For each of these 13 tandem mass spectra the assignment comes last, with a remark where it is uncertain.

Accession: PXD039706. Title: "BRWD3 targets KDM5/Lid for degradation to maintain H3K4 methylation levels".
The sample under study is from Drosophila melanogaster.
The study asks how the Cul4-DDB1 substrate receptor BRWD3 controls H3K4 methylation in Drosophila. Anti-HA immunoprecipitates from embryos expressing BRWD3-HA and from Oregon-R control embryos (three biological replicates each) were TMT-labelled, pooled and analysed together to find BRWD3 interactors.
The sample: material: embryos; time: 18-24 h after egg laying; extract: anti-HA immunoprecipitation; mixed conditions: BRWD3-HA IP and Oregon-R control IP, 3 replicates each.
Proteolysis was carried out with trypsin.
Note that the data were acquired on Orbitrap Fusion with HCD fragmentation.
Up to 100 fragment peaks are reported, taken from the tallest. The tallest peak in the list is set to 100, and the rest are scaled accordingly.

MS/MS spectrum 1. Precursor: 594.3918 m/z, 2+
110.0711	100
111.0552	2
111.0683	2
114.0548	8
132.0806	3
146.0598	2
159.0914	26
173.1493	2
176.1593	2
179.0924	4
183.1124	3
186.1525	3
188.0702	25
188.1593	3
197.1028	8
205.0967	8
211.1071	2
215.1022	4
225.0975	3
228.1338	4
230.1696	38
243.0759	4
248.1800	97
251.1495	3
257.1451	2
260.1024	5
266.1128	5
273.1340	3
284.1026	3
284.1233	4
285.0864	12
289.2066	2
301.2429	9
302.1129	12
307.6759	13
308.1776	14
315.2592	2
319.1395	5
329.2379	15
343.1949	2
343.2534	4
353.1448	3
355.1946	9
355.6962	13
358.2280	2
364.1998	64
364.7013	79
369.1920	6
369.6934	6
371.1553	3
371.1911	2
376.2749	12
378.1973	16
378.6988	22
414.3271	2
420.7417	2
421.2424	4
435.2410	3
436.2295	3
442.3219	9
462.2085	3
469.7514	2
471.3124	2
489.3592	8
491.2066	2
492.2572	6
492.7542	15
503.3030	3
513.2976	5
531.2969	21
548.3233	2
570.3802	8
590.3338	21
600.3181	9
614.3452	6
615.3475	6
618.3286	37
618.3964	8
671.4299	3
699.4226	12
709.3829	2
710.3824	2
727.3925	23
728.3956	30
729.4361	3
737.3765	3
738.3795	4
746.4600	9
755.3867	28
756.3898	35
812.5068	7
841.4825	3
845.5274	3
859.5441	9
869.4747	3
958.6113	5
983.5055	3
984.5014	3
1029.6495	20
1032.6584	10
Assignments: no ion series assigned
Suggested sequence: not identified

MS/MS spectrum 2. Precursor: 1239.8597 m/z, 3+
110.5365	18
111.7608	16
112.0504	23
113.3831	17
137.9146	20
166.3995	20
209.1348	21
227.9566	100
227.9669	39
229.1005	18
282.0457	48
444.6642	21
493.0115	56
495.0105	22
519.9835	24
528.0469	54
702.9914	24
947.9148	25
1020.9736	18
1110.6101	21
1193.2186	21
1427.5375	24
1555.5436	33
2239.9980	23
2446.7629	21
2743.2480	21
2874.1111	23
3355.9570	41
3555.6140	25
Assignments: no ion series assigned
Suggested sequence: no confident match

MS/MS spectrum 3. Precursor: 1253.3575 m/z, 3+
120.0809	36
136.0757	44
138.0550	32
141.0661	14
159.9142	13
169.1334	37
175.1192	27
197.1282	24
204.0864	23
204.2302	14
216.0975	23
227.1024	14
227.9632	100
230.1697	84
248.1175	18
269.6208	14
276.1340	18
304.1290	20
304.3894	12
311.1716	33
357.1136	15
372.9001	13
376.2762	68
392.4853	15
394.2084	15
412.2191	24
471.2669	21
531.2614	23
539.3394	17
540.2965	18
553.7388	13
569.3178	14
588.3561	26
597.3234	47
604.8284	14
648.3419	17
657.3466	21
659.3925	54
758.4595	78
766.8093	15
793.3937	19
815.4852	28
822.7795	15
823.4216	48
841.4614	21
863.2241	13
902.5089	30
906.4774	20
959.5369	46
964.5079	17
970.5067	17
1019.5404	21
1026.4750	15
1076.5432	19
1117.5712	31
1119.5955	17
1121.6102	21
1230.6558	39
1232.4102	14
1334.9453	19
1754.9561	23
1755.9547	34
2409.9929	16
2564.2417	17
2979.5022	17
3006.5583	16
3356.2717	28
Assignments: no ion series assigned
Suggested sequence: unassigned

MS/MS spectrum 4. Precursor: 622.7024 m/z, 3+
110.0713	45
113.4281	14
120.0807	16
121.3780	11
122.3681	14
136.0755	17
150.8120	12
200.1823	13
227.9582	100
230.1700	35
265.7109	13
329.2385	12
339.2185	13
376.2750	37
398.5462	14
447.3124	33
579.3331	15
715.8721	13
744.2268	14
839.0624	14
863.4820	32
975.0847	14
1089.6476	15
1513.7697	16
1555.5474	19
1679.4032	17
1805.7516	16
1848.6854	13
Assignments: y1 +K[TMT6plex] at 376.2750, y2 +A at 447.3124, b1 +[TMT6plex]-V at 329.2385, b3 +SY at 579.3331, b6 +LGN at 863.4820, Y immonium at 136.0755, cleaved tag at 230.1700
Suggested sequence: [TMT6plex]-VSYLGNVLTGWAK[TMT6plex]
Est. probability: 0.80

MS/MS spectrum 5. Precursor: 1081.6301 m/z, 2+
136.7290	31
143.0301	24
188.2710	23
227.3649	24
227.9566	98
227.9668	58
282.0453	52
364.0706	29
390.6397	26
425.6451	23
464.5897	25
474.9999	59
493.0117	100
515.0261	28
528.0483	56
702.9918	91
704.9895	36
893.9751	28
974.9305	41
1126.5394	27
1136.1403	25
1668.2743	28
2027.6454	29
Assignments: no ion series assigned
Suggested sequence: no peptide assigned

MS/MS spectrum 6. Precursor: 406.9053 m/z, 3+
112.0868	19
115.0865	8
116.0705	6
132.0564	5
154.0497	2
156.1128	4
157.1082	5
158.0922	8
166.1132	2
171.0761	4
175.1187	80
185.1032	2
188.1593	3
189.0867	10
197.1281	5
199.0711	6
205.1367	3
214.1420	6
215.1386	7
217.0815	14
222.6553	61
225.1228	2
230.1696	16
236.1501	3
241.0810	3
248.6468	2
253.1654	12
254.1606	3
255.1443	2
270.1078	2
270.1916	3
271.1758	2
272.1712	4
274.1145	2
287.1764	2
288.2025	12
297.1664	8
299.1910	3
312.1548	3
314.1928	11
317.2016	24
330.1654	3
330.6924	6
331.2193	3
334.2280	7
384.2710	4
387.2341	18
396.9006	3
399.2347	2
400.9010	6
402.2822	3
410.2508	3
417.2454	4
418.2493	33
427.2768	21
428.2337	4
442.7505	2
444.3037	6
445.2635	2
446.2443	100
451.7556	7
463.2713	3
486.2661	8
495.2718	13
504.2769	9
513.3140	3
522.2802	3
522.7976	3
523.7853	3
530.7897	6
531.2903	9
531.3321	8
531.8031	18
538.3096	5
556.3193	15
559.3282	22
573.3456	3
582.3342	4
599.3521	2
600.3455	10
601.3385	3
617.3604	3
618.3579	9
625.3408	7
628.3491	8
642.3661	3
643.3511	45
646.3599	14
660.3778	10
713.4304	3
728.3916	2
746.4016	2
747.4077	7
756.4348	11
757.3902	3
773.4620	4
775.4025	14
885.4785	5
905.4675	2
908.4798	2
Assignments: y1 +R at 175.1187, y2 +R at 331.2193, y2++ at 166.1132, y3 +L at 444.3037, y3++ at 222.6553, y4 +E at 573.3456, y4++ at 287.1764, y5 +S at 660.3778, y5++ at 330.6924, y6 +I at 773.4620, y6++ at 387.2341, y7++ +E at 451.7556, b1 +[TMT6plex]-S at 317.2016, b2 +E at 446.2443, b3 +I at 559.3282, b4 +S at 646.3599, b5 +E at 775.4025, b7++ +LR at 522.7976, y1-H2O at 157.1082, y1-NH3 at 158.0922, y2-NH3 at 314.1928, y3-NH3 at 427.2768, y3-NH3++ at 214.1420, y4-NH3 at 556.3193, y5-H2O at 642.3661, y5-NH3 at 643.3511, y6-NH3 at 756.4348, y7-NH3 at 885.4785, y7-H2O++ at 442.7505, b2-H2O at 428.2337, b4-H2O at 628.3491, b5-H2O at 757.3902, a2 at 418.2493, a3 at 531.3321, a5 at 747.4077, precursor-H2O+++ at 400.9010, int. SE-CO at 189.0867, int. SE-H2O at 199.0711, int. SE at 217.0815, int. LR at 270.1916, int. EIS-H2O at 312.1548, int. EIS at 330.1654, int. ELR at 399.2347, int. SELR at 486.2661, R-NH3 immonium at 112.0868, cleaved tag at 230.1696
Suggested sequence: [TMT6plex]-SEISELRR
Est. probability: 0.95

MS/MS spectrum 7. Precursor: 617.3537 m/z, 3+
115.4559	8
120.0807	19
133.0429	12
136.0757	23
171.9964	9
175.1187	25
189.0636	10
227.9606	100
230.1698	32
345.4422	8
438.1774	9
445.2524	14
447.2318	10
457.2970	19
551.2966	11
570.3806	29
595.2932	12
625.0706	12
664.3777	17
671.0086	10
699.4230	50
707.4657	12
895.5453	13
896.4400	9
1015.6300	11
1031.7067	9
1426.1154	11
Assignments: y1 +R at 175.1187, y5 at 551.2966, y6 +L at 664.3777, b2 +[TMT6plex]-LN at 457.2970, b3 +L at 570.3806, b4 +E at 699.4230, b6-H2O at 895.5453, F immonium at 120.0807, C(cam) immonium at 133.0429, cleaved tag at 230.1698
Suggested sequence: [TMT6plex]-LNLELTC[Carbamidomethyl]LLTFGAR
Est. probability: 0.90

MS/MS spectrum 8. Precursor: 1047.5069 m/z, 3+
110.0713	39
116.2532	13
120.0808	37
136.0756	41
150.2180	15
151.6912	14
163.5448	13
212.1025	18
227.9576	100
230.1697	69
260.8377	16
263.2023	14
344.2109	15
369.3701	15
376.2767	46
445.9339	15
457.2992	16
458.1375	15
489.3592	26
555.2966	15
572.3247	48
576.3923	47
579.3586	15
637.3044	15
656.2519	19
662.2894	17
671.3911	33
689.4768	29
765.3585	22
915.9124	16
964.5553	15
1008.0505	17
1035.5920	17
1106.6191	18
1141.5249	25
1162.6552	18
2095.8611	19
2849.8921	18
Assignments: no ion series assigned
Suggested sequence: no peptide assigned

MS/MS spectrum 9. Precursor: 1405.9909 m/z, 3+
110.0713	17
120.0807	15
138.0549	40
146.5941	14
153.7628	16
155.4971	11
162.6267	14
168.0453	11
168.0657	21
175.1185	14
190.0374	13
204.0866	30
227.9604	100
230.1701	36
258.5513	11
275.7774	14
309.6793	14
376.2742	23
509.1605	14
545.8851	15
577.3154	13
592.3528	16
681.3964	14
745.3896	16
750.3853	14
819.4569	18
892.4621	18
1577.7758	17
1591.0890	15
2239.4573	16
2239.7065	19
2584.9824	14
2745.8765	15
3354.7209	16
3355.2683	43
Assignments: no ion series assigned
Suggested sequence: no peptide assigned

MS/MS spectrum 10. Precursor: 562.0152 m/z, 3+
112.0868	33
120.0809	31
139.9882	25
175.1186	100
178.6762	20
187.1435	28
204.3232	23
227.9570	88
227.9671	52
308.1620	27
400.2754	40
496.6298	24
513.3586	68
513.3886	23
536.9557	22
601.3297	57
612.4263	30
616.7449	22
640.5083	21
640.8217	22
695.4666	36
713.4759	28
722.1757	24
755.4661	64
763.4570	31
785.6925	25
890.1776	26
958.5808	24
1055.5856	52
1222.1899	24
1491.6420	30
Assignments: y1 +R at 175.1186, y5 at 601.3297, b2 +[TMT6plex]-GI at 400.2754, b3 +L at 513.3586, b4 +V at 612.4263, b5 +T at 713.4759, b12++ at 755.4661, y9-NH3 at 1055.5856, b5-H2O at 695.4666, R-NH3 immonium at 112.0868
Suggested sequence: [TMT6plex]-GILVTITRPLTDR
Est. probability: 0.95

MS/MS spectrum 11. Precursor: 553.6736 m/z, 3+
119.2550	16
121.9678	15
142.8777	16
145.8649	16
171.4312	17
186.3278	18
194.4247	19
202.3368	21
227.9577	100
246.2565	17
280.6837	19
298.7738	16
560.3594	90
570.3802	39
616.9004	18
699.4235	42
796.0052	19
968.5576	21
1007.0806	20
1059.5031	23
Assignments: y3 +PSK[TMT6plex] at 560.3594, y3++ at 280.6837, b3 +[TMT6plex]-NLL at 570.3802, b4 +E at 699.4235, b7-H2O at 968.5576
Suggested sequence: [TMT6plex]-NLLESISLPSK[TMT6plex]
Est. probability: 0.55

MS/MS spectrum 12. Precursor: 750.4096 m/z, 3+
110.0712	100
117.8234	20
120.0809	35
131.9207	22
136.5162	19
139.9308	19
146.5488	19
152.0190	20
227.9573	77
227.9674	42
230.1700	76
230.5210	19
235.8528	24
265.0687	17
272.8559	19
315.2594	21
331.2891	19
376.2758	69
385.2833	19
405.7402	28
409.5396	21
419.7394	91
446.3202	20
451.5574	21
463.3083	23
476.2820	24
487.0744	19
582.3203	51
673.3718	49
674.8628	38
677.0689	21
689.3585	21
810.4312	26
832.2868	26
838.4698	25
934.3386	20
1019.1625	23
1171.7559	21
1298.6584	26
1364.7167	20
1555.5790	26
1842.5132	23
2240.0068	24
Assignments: no ion series assigned
Suggested sequence: unknown

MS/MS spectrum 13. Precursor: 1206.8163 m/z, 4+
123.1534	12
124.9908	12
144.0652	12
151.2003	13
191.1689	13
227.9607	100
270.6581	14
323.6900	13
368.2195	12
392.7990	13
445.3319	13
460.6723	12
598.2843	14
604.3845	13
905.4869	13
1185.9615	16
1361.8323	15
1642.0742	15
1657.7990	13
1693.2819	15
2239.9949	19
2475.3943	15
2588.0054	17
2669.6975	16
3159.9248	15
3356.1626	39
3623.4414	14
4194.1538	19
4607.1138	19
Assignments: no ion series assigned
Suggested sequence: unassigned